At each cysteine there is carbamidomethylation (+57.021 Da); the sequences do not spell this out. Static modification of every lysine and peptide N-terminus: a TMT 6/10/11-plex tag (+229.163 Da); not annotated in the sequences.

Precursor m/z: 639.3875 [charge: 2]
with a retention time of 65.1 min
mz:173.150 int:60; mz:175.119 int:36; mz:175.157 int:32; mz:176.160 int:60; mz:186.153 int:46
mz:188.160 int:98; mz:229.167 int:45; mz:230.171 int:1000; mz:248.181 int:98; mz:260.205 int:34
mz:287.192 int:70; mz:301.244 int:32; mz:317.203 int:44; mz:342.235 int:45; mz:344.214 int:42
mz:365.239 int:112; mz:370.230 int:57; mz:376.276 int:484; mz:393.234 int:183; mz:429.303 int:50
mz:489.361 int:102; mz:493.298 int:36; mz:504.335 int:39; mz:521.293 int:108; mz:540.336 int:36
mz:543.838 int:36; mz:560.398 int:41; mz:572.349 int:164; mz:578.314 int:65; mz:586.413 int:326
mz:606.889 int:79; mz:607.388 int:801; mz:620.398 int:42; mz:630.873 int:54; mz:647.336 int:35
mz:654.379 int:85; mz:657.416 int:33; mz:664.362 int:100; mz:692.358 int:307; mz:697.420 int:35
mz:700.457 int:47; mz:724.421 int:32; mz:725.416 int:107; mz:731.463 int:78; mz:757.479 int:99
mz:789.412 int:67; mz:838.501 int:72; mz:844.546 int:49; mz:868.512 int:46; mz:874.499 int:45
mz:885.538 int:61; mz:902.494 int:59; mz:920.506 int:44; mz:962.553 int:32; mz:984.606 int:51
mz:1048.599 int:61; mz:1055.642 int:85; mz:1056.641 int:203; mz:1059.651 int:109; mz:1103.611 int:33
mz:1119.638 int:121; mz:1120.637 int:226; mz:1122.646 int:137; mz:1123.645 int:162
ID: YQGNPLK, high, 99%
Modifications: only the fixed ones
Theoretical neutral mass: 1276.7545 Da
Intensity explained: 46%
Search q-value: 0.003
From protein: Attractin (Atrn, Q9WU60)
Neutral mass: 1276.760 Da
Residues whose order the peaks leave open: none
Explained peaks: [(230.171, "whole tag"), (365.239, "a1"), (376.276, "y1"), (393.234, "b1"), (489.361, "y2"), (493.298, "a2"), (521.293, "b2"), (578.314, "b3"), (586.413, "y3"), (630.873, "precursor-NH3(2+)"), (664.362, "a4"), (692.358, "b4"), (700.457, "y4"), (757.479, "y5"), (789.412, "b5"), (868.512, "y6-NH3"), (874.499, "a6"), (885.538, "y6"), (902.494, "b6")]

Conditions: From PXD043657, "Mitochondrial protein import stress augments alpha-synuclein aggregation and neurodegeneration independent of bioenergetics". Taxonomy: Mus musculus. Digested with trypsin. The instrument was Orbitrap Fusion Lumos.